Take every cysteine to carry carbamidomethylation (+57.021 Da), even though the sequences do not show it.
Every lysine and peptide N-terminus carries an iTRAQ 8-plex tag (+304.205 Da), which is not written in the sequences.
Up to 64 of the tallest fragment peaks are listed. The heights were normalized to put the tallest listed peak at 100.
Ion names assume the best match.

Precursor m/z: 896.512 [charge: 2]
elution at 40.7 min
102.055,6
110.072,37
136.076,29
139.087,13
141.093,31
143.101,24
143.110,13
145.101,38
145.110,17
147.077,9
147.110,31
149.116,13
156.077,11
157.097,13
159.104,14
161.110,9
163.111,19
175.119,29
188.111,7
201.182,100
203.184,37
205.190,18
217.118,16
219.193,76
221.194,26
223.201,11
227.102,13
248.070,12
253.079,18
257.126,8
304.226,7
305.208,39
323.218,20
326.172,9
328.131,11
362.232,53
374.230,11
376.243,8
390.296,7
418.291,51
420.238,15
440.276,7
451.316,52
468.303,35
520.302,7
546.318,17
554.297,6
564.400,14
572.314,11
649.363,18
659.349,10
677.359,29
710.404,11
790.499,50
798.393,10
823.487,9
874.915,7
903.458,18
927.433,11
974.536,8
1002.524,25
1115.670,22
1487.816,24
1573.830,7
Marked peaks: 451.316 y1 +K, 564.400 y2 +L, 790.499 y4 +PE, 1115.670 y7 +PEV, 362.232 b1 +G, 546.318 b3 +PS, 677.359 b4 +M, 903.458 b6 +PE, 1002.524 b7 +V, 659.349 b4-H2O, 649.363 a4, 326.172 int. PEV, 102.055 E immonium
Assignment: GPSMPEVPELK
Estimated probability: 0.99
Chemical formula: C66[13C]14H134N18[15N]2O23S
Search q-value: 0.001

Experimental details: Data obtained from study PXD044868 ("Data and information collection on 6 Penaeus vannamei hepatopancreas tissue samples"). Species: Penaeus vannamei. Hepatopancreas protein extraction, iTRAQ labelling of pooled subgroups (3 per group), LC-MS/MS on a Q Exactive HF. The sample: material: hepatopancreas; treatment: white spot syndrome virus infection; time: 12 h post infection. Digested with trypsin. The peptides were measured on Q Exactive HF.